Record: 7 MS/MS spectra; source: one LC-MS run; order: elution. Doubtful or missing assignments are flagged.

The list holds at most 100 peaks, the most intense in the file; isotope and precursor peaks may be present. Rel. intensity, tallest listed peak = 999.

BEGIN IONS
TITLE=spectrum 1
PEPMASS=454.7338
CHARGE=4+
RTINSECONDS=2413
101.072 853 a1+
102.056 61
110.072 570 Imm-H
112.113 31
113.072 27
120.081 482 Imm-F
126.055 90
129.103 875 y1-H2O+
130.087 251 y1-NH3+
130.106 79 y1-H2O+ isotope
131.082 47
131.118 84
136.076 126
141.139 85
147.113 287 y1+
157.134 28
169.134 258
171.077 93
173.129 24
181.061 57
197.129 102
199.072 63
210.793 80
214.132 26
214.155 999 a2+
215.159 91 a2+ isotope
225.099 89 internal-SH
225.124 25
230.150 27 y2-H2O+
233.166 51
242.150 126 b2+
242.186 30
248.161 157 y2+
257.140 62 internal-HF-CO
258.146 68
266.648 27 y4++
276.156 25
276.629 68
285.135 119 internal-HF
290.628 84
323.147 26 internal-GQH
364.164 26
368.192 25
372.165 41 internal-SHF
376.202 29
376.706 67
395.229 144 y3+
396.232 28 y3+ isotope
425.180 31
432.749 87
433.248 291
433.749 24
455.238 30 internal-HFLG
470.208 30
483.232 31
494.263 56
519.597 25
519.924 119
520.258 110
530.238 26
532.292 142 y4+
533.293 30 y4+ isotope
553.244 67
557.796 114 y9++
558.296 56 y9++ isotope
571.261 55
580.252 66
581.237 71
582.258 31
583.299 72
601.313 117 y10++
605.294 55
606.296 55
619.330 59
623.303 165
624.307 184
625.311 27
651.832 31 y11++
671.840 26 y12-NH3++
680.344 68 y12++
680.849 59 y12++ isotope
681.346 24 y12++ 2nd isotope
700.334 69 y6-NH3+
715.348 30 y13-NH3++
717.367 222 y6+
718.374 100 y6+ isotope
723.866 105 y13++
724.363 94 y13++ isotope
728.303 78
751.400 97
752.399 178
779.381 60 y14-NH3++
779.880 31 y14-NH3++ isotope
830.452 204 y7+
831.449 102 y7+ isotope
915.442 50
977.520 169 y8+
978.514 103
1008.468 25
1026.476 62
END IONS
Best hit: (cam)-ALQSGTSHFLGQHFTK
Est. probability: 65%
Lower-ranked matches: nothing close

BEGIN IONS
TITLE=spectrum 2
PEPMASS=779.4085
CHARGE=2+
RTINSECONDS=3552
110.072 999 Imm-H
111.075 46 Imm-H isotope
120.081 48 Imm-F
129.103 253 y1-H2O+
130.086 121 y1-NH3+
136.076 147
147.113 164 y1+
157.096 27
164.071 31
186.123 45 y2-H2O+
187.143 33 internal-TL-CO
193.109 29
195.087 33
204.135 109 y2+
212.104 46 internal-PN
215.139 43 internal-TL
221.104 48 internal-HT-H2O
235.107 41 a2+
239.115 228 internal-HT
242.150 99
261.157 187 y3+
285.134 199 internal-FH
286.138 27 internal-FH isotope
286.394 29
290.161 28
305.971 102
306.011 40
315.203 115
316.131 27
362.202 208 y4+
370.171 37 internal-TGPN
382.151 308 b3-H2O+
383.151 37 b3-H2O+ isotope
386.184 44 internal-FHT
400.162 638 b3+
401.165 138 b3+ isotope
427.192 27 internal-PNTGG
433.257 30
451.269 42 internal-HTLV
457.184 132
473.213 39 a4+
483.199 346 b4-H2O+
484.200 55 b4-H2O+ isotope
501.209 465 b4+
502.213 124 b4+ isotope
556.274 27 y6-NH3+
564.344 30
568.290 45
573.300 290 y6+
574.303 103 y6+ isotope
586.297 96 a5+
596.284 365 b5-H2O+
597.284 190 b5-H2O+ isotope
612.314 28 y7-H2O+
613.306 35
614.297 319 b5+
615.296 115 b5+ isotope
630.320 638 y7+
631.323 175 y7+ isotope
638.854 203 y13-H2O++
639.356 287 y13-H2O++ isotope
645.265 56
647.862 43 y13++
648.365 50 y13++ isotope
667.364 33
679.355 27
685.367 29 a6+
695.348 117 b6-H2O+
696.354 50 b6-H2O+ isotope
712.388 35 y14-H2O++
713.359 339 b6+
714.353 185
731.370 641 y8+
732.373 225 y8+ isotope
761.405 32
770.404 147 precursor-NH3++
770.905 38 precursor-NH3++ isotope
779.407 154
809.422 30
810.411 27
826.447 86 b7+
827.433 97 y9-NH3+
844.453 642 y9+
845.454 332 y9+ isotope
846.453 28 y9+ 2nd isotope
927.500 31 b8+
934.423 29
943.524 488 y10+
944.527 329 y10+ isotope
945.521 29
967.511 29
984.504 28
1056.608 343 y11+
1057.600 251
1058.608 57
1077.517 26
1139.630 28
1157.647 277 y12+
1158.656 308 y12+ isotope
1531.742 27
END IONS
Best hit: DFHTLVITGPNTGGK picked at isotope +1
Est. probability: 99%
Lower-ranked matches: nothing close
Modified residues: none
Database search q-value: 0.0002
Source protein: Endonuclease MutS2 (mutS2, Q189Q3)

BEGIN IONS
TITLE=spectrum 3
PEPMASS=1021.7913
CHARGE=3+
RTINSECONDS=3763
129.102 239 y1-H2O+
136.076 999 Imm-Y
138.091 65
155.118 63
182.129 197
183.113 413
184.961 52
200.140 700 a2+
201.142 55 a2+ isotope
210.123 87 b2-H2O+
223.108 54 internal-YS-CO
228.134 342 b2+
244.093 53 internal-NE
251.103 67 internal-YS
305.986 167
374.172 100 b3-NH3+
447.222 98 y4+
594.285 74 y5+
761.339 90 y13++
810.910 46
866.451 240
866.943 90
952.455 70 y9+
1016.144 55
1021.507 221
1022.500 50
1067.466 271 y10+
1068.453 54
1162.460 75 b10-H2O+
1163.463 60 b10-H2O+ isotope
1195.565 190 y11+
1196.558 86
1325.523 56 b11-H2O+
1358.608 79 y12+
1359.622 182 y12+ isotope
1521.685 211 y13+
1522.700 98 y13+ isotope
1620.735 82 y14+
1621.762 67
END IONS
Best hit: QVYSTDNENEYVVYYKDDATAFNGEK picked at isotope +1
Est. probability: 90%
Lower-ranked matches: nothing close
Modified residues: none
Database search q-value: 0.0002
Source protein: Phosphoribosylaminoimidazole-succinocarboxamide synthase (purC, Q18CV5)

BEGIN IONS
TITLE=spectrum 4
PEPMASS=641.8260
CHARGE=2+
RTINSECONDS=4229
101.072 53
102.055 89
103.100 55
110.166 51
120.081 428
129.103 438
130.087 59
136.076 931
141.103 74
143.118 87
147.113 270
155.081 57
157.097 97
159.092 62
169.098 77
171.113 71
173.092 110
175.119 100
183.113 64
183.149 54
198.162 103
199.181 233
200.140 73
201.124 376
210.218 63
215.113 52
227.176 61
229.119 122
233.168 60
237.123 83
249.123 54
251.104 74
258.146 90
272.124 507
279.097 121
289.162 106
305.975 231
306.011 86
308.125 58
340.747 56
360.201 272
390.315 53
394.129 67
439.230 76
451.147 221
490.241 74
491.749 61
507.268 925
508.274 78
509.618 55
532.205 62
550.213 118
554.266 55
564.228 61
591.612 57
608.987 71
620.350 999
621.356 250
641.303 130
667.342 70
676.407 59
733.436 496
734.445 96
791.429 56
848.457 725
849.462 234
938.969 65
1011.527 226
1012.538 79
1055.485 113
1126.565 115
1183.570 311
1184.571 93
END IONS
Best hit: no reliable match

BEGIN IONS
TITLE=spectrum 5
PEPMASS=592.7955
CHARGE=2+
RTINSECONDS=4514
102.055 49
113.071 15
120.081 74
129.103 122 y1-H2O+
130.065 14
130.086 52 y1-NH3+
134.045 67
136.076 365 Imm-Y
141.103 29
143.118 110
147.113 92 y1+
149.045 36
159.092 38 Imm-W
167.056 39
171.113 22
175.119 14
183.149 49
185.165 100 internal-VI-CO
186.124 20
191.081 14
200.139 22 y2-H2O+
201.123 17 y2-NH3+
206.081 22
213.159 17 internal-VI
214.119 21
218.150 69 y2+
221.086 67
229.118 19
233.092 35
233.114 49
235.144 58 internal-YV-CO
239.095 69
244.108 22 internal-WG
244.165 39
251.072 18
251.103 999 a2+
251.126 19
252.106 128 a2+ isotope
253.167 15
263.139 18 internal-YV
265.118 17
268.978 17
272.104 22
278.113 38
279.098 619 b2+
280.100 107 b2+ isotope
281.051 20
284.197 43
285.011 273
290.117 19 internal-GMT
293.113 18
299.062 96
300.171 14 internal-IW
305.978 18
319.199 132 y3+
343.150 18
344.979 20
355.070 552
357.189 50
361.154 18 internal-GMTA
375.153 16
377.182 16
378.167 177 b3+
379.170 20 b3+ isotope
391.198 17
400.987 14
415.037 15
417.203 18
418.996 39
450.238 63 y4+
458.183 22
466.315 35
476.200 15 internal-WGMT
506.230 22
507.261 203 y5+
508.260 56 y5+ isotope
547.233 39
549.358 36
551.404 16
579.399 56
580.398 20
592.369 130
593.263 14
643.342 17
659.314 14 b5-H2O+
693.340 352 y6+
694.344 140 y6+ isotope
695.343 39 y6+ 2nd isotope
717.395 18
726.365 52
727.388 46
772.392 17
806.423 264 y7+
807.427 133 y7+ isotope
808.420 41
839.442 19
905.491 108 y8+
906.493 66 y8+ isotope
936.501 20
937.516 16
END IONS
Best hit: DYVIWGMTAK picked at isotope +1
Est. probability: 99%
Lower-ranked matches: nothing close
Modified residues: none
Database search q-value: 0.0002
Source protein: Hydrolase, NUDIX family (CD630_19840, Q187U3)

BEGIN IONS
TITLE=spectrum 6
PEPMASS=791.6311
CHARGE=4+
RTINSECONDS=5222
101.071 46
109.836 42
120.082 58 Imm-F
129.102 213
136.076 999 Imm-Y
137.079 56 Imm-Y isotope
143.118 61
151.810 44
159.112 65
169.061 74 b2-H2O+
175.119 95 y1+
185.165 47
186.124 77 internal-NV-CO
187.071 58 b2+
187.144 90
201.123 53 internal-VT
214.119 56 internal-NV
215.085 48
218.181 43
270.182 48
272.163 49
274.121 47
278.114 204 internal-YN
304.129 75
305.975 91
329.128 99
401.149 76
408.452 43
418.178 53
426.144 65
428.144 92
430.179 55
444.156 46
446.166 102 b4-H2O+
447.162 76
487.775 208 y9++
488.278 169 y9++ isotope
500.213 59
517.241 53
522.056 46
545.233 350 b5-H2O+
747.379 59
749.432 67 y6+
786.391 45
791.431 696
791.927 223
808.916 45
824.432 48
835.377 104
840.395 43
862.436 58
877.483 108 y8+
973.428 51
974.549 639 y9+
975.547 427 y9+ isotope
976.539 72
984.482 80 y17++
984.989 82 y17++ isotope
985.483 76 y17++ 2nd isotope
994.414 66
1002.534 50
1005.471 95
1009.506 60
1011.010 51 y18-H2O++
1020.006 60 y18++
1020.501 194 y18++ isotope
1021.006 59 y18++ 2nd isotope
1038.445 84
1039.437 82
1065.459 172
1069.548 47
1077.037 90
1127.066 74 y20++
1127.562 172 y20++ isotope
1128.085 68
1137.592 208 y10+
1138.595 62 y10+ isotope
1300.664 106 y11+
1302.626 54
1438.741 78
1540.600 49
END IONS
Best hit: EGYNVC(cam)SVTIATDDKAHYYPGASNFIIR picked at isotope +2
Est. probability: 90%
Lower-ranked matches: nothing close
Modified residues: carbamidomethylation on C6
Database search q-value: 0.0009
Source protein: Coenzyme A disulfide reductase (CoA-disulfide reductase) (CoADR) (CD630_17970, Q187A7)

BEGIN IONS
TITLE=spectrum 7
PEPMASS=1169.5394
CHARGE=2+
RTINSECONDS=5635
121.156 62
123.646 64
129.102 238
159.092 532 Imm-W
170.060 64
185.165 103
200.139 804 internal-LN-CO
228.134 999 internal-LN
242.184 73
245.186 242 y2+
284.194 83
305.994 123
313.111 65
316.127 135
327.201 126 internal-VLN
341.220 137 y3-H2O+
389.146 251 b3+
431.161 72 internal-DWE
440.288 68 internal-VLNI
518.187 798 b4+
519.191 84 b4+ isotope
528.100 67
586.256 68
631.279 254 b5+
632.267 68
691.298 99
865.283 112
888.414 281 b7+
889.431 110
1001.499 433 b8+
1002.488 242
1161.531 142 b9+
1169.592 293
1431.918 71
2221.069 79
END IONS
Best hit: SDWEIKELC(cam)C(cam)DSN(deam)GAVLNII picked at isotope +1
Est. probability: 85%
Lower-ranked matches: nothing close
Modified residues: carbamidomethylation on C9, carbamidomethylation on C10 and deamidation on N13
Source protein: Homoserine kinase (thrB, Q185Q8)

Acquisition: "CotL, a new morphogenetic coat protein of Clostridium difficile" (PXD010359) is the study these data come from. The sample was prepared from Clostridioides difficile 630. Recorded for this sample: strain: 630; material: spores; extract: total spore proteins, urea 8 M. The digest was prepared with trypsin. Spectra from Q Exactive HF, fragmentation method HCD.